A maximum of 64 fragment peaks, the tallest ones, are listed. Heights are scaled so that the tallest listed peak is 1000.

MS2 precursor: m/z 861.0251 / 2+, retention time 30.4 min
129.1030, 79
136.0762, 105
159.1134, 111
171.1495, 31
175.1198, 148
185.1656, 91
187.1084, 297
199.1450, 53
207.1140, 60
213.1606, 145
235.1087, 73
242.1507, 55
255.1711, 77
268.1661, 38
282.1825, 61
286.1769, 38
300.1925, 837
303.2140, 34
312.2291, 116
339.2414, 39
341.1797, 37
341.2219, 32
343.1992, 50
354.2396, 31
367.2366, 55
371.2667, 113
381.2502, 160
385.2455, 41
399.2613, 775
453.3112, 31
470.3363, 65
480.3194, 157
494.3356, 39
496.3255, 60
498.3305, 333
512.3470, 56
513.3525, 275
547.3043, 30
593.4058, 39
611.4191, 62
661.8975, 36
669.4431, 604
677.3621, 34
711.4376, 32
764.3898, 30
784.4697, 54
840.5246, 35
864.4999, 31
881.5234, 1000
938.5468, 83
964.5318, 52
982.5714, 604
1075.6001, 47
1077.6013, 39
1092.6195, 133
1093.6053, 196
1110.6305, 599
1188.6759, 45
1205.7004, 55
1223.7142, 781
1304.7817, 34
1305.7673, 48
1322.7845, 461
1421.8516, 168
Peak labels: y1 +R = 175.1198 | y2 +K = 303.2140 | y4 +PI = 513.3525 | y6 +GV = 669.4431 | y7 +D = 784.4697 | y8 +P = 881.5234 | y9 +T = 982.5714 | y10 +Q = 1110.6305 | y11 +L = 1223.7142 | y12 +V = 1322.7845 | y12++ = 661.8975 | y13 +V = 1421.8516 | b2 +SV = 187.1084 | b3 +I = 300.1925 | b4 +V = 399.2613 | b5 +V = 498.3305 | b6 +L = 611.4191 | b8 +QT = 840.5246 | y4-NH3 = 496.3255 | y8-NH3 = 864.4999 | y10-H2O = 1092.6195 | y10-NH3 = 1093.6053 | y10-NH3++ = 547.3043 | y11-H2O = 1205.7004 | y12-H2O = 1304.7817 | b3-H2O = 282.1825 | b4-H2O = 381.2502 | b5-H2O = 480.3194 | b6-H2O = 593.4058 | a2 = 159.1134 | a4 = 371.2667 | a5 = 470.3363 | internal-VV-CO = 171.1495 | internal-VI-CO = 185.1656 | internal-VV = 199.1450 | internal-VI = 213.1606 | internal-LQ = 242.1507 | internal-VIV = 312.2291 | internal-PIK = 339.2414 | internal-VLQ = 341.2219 | internal-LQT = 343.1992 | internal-GVPI = 367.2366
Best candidate: SVIVVLQTPDGVPIKR (99%)
Precursor mass error: +6.4 ppm
Bonds covered: 12 of 15
Neutral mass: 1720.036 Da
Stretches of unproven order: S1-V2, G11-V12, P13-I14

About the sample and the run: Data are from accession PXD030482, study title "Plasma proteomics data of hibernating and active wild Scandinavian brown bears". The biological material was derived from Ursus arctos arctos. The sample: material: blood plasma (EDTA); extract: 50K MWCO filter permeate. The sample was digested using trypsin. For these measurements the instrument was Q Exactive HF and fragmentation was done by HCD.